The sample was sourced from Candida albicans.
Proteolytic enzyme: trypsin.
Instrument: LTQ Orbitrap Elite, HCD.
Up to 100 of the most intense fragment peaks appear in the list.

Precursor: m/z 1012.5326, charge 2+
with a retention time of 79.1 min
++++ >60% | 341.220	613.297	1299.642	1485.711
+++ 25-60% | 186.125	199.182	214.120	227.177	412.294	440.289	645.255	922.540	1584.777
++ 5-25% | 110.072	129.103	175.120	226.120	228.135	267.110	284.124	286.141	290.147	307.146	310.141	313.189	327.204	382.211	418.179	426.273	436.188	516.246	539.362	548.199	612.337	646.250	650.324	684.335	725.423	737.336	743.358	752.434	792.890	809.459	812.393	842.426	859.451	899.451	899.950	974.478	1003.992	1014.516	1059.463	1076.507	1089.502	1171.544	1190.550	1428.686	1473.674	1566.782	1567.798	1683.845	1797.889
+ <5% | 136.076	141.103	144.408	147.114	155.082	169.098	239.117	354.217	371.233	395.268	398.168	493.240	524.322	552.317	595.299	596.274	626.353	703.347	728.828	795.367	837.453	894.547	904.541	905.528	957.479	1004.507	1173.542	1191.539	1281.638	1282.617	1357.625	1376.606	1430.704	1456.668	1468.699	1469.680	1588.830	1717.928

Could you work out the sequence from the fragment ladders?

The precursor at m/z 1012.5326, charge 2+, has a neutral mass of 2023.051 Da.

Reading from the C-terminal end, the y series starts at water plus a proton (19.018):
y1 147.114: +128.096 = K
y2 307.146: +160.032 = C(+57.02)
y3 436.188: +129.042 = E
y? 703.347: +267.159 = a gap of unknown composition
y? 859.451: +156.104 = R
y? 974.478: +115.027 = D
y? 1089.502: +115.024 = D
y? 1299.642: +210.140 = maybe L/I + P; order not shown
y? 1428.686: +129.044 = E
y? 1485.711: +57.025 = G
y? 1584.777: +99.066 = V
y? 1683.845: +99.068 = V
y? 1797.889: +114.044 = N
MH+ - last y ion: 226.17 = maybe L/I + L/I

The b ladder begins at 1.007 (a proton) and is read from the N-terminus:
b2 227.177: +226.170 = maybe L/I + L/I
b3 341.220: +114.043 = N
b4 440.289: +99.069 = V
b5 539.362: +99.073 = V
b? 725.423: +186.061 = maybe W, or A + D, or E + G; order not shown
b? 1717.928: +992.505 = a gap of unknown composition
Difference between MH+ less water and the last b ion: 288.12 = maybe C(+57.02) + K; order not shown

What the steps support is [gap 226.170]NVVGE[gap 210.140]DDR[gap 267.159]EC[Carbamidomethyl]K; they leave the rest open.

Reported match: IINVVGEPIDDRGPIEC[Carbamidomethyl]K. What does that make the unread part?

Gap 226.170 -> II (226.168)
Gap 210.140 -> PI (210.137)
Gap 267.159 -> GPI (267.158)
Calculated mass 2023.041 Da; observed 2023.051 Da.

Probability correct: 0.99
Peak assignments: [(147.114, "y1"), (307.146, "y2"), (436.188, "y3"), (703.347, "y6"), (859.451, "y7"), (974.478, "y8"), (1089.502, "y9"), (1299.642, "y11"), (650.324, "y11 2+"), (1428.686, "y12"), (1485.711, "y13"), (743.358, "y13 2+"), (1584.777, "y14"), (792.890, "y14 2+"), (1683.845, "y15"), (842.426, "y15 2+"), (1797.889, "y16"), (899.451, "y16 2+"), (227.177, "b2"), (341.220, "b3"), (440.289, "b4"), (539.362, "b5"), (725.423, "b7"), (1717.928, "b16"), (129.103, "y1-H2O"), (418.179, "y3-H2O"), (1281.638, "y11-H2O"), (1282.617, "y11-NH3"), (199.182, "a2"), (412.294, "a4"), (155.082, "internal-GP"), (186.125, "internal-NV-CO"), (214.120, "internal-NV"), (228.135, "internal-IN"), (284.124, "internal-GEP"), (286.141, "internal-VGE"), (313.189, "internal-NVV"), (327.204, "internal-INV"), (426.273, "internal-INVV"), (899.950, "y16 2+ 13C")]